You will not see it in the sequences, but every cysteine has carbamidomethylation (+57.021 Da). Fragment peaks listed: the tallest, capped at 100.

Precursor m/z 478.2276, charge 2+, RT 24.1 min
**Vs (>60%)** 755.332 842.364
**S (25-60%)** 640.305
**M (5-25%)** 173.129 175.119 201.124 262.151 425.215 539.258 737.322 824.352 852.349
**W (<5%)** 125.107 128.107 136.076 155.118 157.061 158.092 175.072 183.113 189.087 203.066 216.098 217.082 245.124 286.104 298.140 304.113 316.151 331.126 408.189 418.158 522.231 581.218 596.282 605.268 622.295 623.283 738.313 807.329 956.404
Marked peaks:
175.119: y1
262.151: y2
425.215: y3
539.258: y4
640.305: y5
755.332: y6
842.364: y7
201.124: b2
316.151: b3
158.092: y1-NH3
245.124: y2-NH3
408.189: y3-NH3
522.231: y4-NH3
622.295: y5-H2O
623.283: y5-NH3
737.322: y6-H2O
738.313: y6-NH3
824.352: y7-H2O
183.113: b2-H2O
298.140: b3-H2O
173.129: a2
175.072: internal-SD-CO
189.087: internal-DT-CO
203.066: internal-SD
216.098: internal-TN
217.082: internal-DT
286.104: internal-SDT-H2O
304.113: internal-SDT
331.126: internal-DTN
418.158: internal-SDTN
136.076: imm Y
Putative IDs:
1. LSDTNYSR [99%]
Mods: none
Elemental formula: C39H62N12O16
Monoisotopic mass: 954.4407 Da
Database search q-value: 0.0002
Protein: Major pilin subunit (NCTC10529_01297, A0AAX2J5F9)
Protein's organism: Kingella kingae
Measured neutral mass: 954.441 Da

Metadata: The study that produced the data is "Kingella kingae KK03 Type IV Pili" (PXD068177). The sample was obtained from Kingella kingae PYKK081. Proteomic identification of proteins in purified type IV pili from wild-type Kingella kingae strain KK03, used to find the minor pilins that make up the pilus. A single pilus preparation was analysed; the rest of the study used genetics, adherence, motility and transformation assays. Sample conditions: strain: KK03; genotype: wild type; material: purified type IV pili; medium: chocolate agar. Proteins were proteolysed with trypsin. Measured on Orbitrap Exploris 480.